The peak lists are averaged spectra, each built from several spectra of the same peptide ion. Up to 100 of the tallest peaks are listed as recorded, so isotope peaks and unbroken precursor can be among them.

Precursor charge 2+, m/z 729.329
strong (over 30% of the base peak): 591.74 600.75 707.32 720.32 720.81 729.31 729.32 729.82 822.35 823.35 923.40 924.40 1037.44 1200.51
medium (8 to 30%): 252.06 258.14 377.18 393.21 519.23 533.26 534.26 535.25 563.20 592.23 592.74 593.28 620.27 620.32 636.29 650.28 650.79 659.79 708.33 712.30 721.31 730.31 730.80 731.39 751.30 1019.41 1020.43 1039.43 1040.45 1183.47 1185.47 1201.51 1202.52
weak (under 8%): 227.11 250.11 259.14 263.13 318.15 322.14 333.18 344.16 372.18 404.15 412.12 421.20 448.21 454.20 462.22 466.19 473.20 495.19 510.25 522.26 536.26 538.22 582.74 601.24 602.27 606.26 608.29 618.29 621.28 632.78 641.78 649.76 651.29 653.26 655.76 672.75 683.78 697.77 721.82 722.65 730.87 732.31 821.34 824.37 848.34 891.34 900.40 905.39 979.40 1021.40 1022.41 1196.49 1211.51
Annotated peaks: 333.18 y3+, 462.22 y4+, 533.26 y5+, 707.32 y7+, 822.35 y8+, 923.40 y9+, 1037.44 y10+, 519.23 y10++, 1200.51 y11+, 600.75 y11++, 650.28 y12++, 258.14 b3+, 421.20 b4+, 535.25 b5+, 636.29 b6+, 751.30 b7+, 1196.49 b12+, 602.27 y6-H2O+, 905.39 y9-H2O+, 1019.41 y10-H2O+, 1020.43 y10-NH3+, 1183.47 y11-NH3+, 591.74 y11-H2O++, 592.23 y11-NH3++, 641.78 y12-NH3++, 618.29 b6-H2O+, 821.34 b8-NH3+, 979.40 b10-NH3+, 393.21 a4+, 608.29 a6+, 720.32 precursor-H2O++, 720.81 precursor-NH3++, 729.32 precursor++, 263.13 int. VY, 377.18 int. VYN, 448.21 int. AVYN, 259.14 b3+ isotope, 534.26 y5+ isotope, 536.26 b5+ isotope, 592.74 y11-NH3++ isotope, 601.24 y11++ isotope, 650.79 y12++ isotope, 651.29 y12++ 2nd isotope, 708.33 y7+ isotope, 721.31 precursor-NH3++ isotope, 721.82 precursor-NH3++ 2nd isotope, 729.82 precursor++ isotope, 730.31 precursor++ 2nd isotope, 730.80 precursor++ 3rd isotope, 823.35 y8+ isotope, 924.40 y9+ isotope, 1201.51 y11+ isotope, 1202.52 y11+ 2nd isotope
Candidate: SAVYNTDSSAEASR (confidence 99%)
Modifications: none; Calculated monoisotopic mass: 1456.6430 Da; Bond coverage: 10 of 13

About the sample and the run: The sample under study is from Zea mays. The experiment used CID for fragmentation.